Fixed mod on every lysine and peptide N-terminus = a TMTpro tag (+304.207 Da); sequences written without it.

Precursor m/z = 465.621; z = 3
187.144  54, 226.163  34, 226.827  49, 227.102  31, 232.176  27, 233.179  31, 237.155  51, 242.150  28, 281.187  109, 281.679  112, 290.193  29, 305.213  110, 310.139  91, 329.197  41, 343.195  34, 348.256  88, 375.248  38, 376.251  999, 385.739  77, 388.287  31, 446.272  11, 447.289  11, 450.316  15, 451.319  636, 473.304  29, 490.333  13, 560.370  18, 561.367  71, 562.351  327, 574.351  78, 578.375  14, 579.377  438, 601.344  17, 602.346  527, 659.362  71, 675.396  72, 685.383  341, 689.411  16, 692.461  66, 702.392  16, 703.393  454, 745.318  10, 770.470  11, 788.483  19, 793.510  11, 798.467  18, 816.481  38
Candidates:
1. APETLQK	confident, 99%
Mods: only the fixed ones
Cleavages seen: 6 of 6
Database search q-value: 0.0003
Order not fixed by the main ion series: none
Fragment ions:
y1²⁺: 226.163
int. PE: 227.102
int. LQ: 242.150
y2-NH3²⁺: 281.679
y2²⁺: 290.193
tag ion: 305.213
int. TLQ: 343.195
a1: 348.256
b1: 376.251
y1: 451.319
b2: 473.304
y2-H2O: 561.367
y2-NH3: 562.351
a3: 574.351
y2: 579.377
b3: 602.346
a4: 675.396
b4-H2O: 685.383
y3: 692.461
b4: 703.393
a5: 788.483
y4: 793.510
b5-H2O: 798.467
b5: 816.481

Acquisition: enzyme=trypsin. For these measurements the instrument was Orbitrap Fusion Lumos.